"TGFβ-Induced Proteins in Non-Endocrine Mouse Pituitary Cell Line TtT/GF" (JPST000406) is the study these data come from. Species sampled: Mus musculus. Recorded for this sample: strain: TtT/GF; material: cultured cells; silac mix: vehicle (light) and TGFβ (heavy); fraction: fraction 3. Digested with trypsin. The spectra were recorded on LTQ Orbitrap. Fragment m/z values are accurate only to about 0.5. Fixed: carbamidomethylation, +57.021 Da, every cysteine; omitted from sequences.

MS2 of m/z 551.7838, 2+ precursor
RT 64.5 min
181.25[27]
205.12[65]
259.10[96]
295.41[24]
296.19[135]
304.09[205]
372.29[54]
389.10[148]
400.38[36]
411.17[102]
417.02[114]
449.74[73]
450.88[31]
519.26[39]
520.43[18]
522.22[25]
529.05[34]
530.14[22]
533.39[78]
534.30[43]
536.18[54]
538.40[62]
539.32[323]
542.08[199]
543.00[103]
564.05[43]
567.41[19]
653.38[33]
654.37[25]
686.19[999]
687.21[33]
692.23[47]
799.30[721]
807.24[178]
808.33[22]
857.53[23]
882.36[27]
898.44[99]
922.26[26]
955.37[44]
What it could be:
1) FGVLFQDDR(+6.02) (0.99)
Modified residues: a heavy SILAC label on R9
Elemental formula: C44[13C]6H73N13O15
Cleavages seen: 8 of 8
From protein: Costars family protein ABRACL (Abracl, Q4KML4)
Residues: 30-38
Residues the ladder does not order: none
Fragment ions: 181.25 -> y1, 205.12 -> b2, 296.19 -> y2, 304.09 -> b3, 389.10 -> a4, 411.17 -> y3, 417.02 -> b4, 449.74 -> y7++, 522.22 -> y4-NH3, 536.18 -> a5, 539.32 -> y4, 564.05 -> b5, 686.19 -> y5, 687.21 -> y5 M+1, 692.23 -> b6, 799.30 -> y6, 807.24 -> b7, 808.33 -> b7 M+1, 898.44 -> y7, 922.26 -> b8, 955.37 -> y8